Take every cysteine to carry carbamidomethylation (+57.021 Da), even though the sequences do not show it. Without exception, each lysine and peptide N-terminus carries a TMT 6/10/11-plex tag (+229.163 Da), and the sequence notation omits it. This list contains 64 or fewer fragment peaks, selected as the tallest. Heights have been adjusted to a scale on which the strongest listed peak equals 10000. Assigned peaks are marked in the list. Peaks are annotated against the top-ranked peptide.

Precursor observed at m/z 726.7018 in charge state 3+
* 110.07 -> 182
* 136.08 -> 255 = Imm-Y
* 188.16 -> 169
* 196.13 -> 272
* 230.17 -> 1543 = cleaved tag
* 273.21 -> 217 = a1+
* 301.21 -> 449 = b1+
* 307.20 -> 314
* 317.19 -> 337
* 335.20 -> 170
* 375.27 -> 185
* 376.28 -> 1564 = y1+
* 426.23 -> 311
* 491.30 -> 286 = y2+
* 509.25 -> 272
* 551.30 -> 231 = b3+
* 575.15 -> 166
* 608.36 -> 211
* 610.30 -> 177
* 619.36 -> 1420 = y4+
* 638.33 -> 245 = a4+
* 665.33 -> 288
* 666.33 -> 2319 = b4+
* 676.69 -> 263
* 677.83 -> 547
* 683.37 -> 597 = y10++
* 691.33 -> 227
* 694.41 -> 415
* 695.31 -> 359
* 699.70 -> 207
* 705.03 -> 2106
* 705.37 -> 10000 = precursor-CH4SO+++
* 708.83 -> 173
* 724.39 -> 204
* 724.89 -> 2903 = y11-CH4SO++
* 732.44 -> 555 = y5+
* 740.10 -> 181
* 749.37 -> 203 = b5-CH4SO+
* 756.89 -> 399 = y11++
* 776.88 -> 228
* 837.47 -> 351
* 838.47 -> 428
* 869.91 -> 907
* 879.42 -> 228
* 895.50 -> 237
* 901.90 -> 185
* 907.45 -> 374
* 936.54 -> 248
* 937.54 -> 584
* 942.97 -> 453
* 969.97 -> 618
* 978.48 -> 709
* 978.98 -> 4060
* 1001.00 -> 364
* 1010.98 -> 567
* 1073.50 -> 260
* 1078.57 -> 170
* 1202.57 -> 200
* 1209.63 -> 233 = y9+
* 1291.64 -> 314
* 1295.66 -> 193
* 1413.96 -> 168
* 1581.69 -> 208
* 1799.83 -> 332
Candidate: AYSDM[+15.9949]REANYIGADK
Confidence: 99%
Could also be: none found
Modifications: oxidation on M5
Calculated monoisotopic mass: 2177.0829 Da
Error: +0.3 ppm
Explained intensity: 54%
Measured neutral mass: 2177.084 Da

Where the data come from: Material from Felis catus was analysed. Sample details: material: kidney medulla. Digested with trypsin. Spectrometer: Orbitrap Fusion Lumos.